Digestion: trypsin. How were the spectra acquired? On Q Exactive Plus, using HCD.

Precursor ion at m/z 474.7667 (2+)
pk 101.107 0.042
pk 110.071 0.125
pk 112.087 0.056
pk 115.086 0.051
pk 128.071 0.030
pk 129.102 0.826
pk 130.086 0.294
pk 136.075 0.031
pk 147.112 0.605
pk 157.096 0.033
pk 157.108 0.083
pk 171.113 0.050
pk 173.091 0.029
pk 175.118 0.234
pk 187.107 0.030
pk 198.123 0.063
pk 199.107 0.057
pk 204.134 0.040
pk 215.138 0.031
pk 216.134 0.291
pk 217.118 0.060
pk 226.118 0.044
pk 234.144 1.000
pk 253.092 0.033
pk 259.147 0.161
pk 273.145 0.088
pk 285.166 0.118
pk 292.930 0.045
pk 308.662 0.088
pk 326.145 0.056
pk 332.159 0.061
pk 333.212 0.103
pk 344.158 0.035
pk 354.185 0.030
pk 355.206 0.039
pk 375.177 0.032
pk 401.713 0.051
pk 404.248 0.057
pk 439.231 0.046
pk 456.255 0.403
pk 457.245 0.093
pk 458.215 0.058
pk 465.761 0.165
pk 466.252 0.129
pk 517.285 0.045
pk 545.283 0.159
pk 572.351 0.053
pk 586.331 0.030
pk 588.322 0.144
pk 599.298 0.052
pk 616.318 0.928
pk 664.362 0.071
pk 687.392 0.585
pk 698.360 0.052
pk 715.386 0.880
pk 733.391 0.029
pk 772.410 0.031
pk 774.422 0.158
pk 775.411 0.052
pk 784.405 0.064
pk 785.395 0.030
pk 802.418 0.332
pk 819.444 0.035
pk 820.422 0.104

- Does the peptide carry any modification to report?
  No modification to report.

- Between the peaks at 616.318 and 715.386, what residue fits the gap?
  The difference is 99.068, which corresponds to valine (V), residue mass 99.068.

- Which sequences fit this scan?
  RQPYAVSK
Posterior probability: 0.98

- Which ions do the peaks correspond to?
  101.107 Imm-K
112.087 Imm-R-NH3
129.102 y1-H2O
130.086 y1-NH3
136.075 Imm-Y
147.112 y1
171.113 int(AV)
187.107 int(VS)
198.123 int(QP-CO)
216.134 y2-H2O
217.118 y2-NH3
226.118 int(QP)
234.144 y2
273.145 b4++
285.166 b2
308.662 b5++
332.159 int(PYA)
333.212 y3
401.713 b7++
404.248 y4
465.761 precursor-H2O++
466.252 precursor-NH3++
517.285 a4
545.283 b4
588.322 a5
599.298 b5-NH3
616.318 b5
664.362 y6
687.392 a6
698.360 b6-NH3
715.386 b6
774.422 a7
784.405 b7-H2O
785.395 b7-NH3
802.418 b7

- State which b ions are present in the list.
  b2, b4, b5, b6 and b7.

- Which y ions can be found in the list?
  y1, y2, y3, y4 and y6.